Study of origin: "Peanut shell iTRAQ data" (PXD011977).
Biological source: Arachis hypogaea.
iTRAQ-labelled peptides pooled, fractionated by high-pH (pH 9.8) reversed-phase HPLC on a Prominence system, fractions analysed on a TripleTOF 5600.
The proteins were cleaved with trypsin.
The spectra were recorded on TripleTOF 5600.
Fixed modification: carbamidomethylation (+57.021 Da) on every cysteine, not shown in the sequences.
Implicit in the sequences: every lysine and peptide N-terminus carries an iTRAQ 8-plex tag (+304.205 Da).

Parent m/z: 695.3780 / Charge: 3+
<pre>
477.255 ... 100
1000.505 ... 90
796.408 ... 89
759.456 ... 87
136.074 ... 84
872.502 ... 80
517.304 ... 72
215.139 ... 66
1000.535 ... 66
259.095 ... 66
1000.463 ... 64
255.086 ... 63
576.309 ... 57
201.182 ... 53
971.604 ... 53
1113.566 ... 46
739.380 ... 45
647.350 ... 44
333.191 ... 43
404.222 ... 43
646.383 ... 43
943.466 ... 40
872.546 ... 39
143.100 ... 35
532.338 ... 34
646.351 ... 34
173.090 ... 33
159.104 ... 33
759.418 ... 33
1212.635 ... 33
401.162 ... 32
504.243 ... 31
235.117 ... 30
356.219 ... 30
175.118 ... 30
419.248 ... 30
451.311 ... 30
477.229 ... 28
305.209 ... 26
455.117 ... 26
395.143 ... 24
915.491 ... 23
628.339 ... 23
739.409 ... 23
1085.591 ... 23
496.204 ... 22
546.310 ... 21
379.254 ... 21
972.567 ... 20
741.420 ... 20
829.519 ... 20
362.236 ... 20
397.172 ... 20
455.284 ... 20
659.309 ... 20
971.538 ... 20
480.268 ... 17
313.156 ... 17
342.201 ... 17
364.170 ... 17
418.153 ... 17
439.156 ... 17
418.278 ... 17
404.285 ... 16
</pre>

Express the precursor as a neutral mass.
M = (m/z − 1.00728) × 3 = 2083.112 Da.

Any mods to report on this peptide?
Nope.

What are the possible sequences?
GDVYGFGIVLLELATGR
P(correct): 99%

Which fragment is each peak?
  175.12 y1+
  333.19 y3+
  404.22 y4+
  517.30 y5+
  646.35 y6+
  759.42 y7+
  872.50 y8+
  971.60 y9+
  362.24 b1+
  477.26 b2+
  739.38 b4+
  796.41 b5+
  943.47 b6+
  1000.51 b7+
  1113.57 b8+
  1212.64 b9+
  628.34 y6-H2O+
  741.42 y7-H2O+
  1085.59 a8+
  455.28 internal VLLE
  136.07 imm Y
  305.21 intact tag

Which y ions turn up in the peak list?
y1, y3, y4, y5, y6, y7, y8 and y9.

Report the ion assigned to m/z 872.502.
Identity of m/z 872.502: y8+ - the last 8 residues (LLELATGR), charge 1+.